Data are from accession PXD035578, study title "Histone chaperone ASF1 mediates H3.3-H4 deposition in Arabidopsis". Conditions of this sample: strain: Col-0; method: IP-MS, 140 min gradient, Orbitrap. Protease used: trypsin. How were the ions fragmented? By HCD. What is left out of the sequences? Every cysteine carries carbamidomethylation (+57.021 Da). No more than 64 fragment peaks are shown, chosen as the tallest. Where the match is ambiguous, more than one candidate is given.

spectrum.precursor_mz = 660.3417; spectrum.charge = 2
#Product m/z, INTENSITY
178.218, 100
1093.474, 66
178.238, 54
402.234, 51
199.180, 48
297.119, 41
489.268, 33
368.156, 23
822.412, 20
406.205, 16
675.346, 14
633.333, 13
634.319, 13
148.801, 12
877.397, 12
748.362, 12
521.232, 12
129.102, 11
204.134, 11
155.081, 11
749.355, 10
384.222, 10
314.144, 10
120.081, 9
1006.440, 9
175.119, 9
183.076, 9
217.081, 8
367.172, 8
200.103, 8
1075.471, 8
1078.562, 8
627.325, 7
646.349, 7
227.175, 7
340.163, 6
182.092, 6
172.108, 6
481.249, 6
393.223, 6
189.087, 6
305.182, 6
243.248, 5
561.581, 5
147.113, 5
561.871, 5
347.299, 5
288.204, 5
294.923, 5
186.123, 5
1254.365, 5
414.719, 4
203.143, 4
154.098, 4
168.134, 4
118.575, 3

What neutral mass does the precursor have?
Applying (m/z − 1.00728) × 2 yields 1318.669 Da.

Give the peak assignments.
y4 (402.234), b3-17 (297.119), y5 (489.268), b4-17 (368.156), y7 (822.412), y6 (675.346), y1-18 (129.102), y2 (204.134), y4-18 (384.222), b3 (314.144), imm. F (120.081), b2-17 (183.076), b4-18 (367.172), b2 (200.103), b6-18 (627.325), b2-18 (182.092), a2 (172.108), y3 (305.182), y1 (147.113), y2-18 (186.123)

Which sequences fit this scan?
QANALFWSPTGK
Confidence in the match: 0.99
Not ruled out: n/a

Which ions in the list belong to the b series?
b2 and b3.

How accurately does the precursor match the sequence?
The calculated m/z equals 660.3408; accordingly, the error equals +1.4 ppm.